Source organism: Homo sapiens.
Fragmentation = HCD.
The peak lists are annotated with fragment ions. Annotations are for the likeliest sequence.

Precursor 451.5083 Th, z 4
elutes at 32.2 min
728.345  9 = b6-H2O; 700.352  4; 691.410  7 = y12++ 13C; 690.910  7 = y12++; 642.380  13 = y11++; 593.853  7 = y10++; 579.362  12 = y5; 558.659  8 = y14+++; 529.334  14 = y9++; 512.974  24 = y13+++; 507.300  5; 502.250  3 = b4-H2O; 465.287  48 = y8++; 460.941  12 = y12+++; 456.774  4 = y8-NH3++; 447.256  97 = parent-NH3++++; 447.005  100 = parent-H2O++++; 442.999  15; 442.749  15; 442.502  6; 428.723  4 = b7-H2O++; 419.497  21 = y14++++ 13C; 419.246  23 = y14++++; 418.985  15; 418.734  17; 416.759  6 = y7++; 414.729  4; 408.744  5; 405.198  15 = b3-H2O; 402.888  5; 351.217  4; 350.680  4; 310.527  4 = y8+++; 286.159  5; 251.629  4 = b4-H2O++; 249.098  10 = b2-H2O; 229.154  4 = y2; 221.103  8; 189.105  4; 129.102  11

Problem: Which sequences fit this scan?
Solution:
- EHRPPEKPPRPPRPL (confidence 99%)